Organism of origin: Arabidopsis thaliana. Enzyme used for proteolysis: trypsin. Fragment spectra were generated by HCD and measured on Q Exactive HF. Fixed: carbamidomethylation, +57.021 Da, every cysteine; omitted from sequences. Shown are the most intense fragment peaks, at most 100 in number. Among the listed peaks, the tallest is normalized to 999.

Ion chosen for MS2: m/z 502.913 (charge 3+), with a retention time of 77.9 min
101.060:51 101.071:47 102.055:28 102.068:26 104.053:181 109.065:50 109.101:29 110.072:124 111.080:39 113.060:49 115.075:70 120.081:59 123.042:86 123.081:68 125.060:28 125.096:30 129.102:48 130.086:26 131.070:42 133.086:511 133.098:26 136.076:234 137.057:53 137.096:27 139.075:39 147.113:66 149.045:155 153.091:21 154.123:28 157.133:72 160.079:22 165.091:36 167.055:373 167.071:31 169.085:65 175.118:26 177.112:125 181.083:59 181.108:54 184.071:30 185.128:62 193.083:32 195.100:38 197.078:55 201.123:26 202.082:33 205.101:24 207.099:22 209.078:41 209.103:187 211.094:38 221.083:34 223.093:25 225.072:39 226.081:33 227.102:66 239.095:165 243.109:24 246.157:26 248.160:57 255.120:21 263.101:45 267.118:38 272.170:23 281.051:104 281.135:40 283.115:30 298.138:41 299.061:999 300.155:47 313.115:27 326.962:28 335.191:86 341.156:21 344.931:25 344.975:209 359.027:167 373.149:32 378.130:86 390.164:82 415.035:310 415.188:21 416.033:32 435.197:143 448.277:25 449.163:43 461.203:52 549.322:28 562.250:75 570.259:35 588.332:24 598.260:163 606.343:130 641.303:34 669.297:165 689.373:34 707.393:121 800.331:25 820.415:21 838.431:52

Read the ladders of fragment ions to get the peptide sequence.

The precursor ion at m/z 502.913 carries charge 3+, so its neutral mass is 1505.717 Da.

y fragments, read from the C-terminus, starting with one water and one proton (19.018):
y1 147.113: +128.095 = K
y2 248.160: +101.047 = T
y3 335.191: +87.031 = S
y4 448.277: +113.086 = L/I
y5 549.322: +101.045 = T
y6 606.343: +57.021 = G
y7 707.393: +101.050 = T
y8 838.431: +131.038 = M
Intact peptide (MH+) less the final y ion: 668.29 = a gap, left open

b ladder, starting at 1.007 for a proton, read from the N-terminus:
b2 209.103: +208.096 = possibly A + H (order not shown)
b4 435.197: +226.094 = possibly E + P (order not shown)
b5 598.260: +163.063 = Y
b6 669.297: +71.037 = A
b7 800.331: +131.034 = M

Putting the steps together: {208.096}{226.094}YAMTGTLSTK. This is not a full sequence. Any L could be I.

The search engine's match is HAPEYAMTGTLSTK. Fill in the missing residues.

HA weighs 208.096, for the gap of 208.096.
PE weighs 226.095, for the gap of 226.094.
Whole peptide: calculated 1505.718 Da, measured 1505.717.

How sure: secure
Fragment matches: 136.076: immonium Y | 209.103: b2+ | 104.053: immonium M | 669.297: b6+ | 598.260: b5+ | 435.197: b4+ | 606.343: y6+ | 110.072: immonium H | 707.393: y7+ | 335.191: y3+ | 390.164: int PEY | 147.113: y1+ | 248.160: y2+ | 181.108: a2+ | 461.203: int APEY | 838.431: y8+ | 129.102: y1-H2O+ | 298.138: int APE | 641.303: y12-NH3++ | 102.055: immonium E | 549.322: y5+ | 130.086: y1-NH3+ | 800.331: b7+ | 448.277: y4+ | 588.332: y6-H2O+ | 820.415: y8-H2O+